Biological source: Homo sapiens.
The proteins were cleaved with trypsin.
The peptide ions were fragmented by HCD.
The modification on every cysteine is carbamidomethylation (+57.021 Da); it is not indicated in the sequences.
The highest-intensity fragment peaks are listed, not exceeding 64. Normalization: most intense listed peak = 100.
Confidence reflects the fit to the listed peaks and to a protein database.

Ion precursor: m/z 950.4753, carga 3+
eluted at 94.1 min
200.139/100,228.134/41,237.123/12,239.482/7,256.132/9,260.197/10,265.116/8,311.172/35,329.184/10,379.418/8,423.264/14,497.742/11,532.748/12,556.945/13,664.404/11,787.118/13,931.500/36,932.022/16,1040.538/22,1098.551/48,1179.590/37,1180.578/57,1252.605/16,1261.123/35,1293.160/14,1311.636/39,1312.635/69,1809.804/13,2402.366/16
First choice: NITYYDSMGGINNEACRILLQYLK - very likely, 90%
Modified residues: only the fixed ones; Molecular formula: C125H197N33O39S2; Calculated mass: 2848.3888 Da; Explained intensity: 58%; From protein: Sentrin-specific protease 1 (SENP1, Q9P0U3); Residues: 545-568; Residues the ladder does not order: N1-I2, Y5-D6, S7-M8, G9-L19, L20-Q21, L23-K24
Explained peaks: 200.139 = a2, 228.134 = b2, 237.123 = int TY-28, 260.197 = y2, 265.116 = int TY, 311.172 = b3-18, 329.184 = b3, 423.264 = y3, 664.404 = y5, 931.500 = y16^2, 1040.538 = y18^2, 1179.590 = y20^2, 1252.605 = y21-17^2, 1261.123 = y21^2, 1311.636 = y22^2